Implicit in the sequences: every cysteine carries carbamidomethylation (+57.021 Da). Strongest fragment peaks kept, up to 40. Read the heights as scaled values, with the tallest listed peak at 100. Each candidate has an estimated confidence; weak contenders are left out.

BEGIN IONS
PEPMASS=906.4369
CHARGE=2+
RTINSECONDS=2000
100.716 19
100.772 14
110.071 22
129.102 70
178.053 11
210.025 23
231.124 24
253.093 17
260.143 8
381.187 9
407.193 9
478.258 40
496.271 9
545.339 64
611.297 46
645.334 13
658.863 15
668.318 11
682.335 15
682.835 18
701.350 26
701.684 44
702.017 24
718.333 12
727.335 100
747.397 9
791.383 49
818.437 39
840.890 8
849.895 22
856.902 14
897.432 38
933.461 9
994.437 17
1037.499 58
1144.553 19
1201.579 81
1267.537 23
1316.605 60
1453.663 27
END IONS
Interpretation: VMKHN[Deamidated]GPNDASDGTVRL
Confidence: 99%
PTMs: deamidation on N5 | Elemental formula: C74H122N24O27S | Precursor mass error: -2.2 ppm | Intensity explained: 64% | Cleavages seen: 11 of 16 | Organism: Homo sapiens | Order not fixed by the main ion series: P7-N8, S11-D12, G13-R16
Peaks accounted for:
mz,ion
110.07,H immonium
253.09,internal HN[Deamidated]
260.14,internal MK
381.19,internal KHN[Deamidated]
478.26,b4-H2O
496.27,b4
545.34,y5
611.30,b5
668.32,b6
718.33,y14-H2O 2+
727.34,y14 2+
747.40,y7
791.38,y15 2+
818.44,y8
840.89,b16 2+
856.90,y16 2+
897.43,p-H2O 2+
933.46,y9
994.44,b9
1144.55,y11
1201.58,y12
1267.54,b12
1316.61,y13
1453.66,y14

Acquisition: Biological source: Homo sapiens. Recorded for this sample: material: prefrontal cortex, sarkosyl-insoluble filament extract; clinical group: FTLD-TDP type C; extract: sarkosyl-insoluble, chymotrypsin digest; fraction: 1. Proteolytic enzyme: chymotrypsin. Acquisition: HCD on Q Exactive Plus.